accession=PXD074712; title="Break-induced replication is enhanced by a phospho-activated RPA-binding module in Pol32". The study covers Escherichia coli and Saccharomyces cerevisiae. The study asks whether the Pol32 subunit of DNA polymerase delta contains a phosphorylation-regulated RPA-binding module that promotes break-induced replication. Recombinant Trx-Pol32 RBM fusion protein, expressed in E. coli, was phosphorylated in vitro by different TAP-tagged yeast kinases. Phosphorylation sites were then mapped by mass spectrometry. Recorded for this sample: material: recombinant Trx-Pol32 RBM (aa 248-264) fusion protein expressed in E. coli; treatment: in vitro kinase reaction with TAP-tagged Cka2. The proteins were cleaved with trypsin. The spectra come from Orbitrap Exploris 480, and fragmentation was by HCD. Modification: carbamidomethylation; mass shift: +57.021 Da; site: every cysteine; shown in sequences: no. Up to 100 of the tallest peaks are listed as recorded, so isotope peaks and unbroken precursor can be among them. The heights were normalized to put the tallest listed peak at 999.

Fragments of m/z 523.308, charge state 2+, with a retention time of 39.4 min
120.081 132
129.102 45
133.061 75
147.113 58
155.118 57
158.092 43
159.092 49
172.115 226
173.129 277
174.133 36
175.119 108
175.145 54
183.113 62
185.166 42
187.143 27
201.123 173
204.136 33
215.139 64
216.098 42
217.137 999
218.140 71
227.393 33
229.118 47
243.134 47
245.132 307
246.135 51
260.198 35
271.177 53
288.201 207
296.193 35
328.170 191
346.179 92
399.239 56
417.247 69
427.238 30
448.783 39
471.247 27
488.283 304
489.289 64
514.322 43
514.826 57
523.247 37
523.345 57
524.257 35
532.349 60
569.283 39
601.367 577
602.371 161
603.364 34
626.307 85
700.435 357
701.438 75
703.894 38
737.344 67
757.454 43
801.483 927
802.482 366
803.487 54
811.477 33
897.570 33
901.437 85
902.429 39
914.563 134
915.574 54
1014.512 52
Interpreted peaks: 175.119: y1, 288.201: y2, 417.247: y3, 488.283: y4, 601.367: y5, 700.435: y6, 801.483: y7, 914.563: y8, 245.132: b2, 346.179: b3, 158.092: y1-NH3, 271.177: y2-NH3, 399.239: y3-H2O, 448.783: y8-H2O++, 328.170: b3-H2O, 427.238: b4-H2O, 217.137: a2, 173.129: int. TV-CO, 183.113: int. TV-H2O, 187.143: int. LT-CO, 201.123: int. TV, 215.139: int. LT, 243.134: int. EI, 174.133: int. TV-CO iso1, 218.140: a2 iso1, 246.135: b2 iso1, 489.289: y4 iso1, 602.371: y5 iso1, 701.438: y6 iso1, 802.482: y7 iso1, 803.487: y7 iso2, 915.574: y8 iso1
Ranking:
- MLTVIAEIR: 99%
Molecular formula: C46H84N12O13S
Calculated mass: 1044.6002 Da
Backbone bonds with an ion: 8 of 8
Taxon: Escherichia coli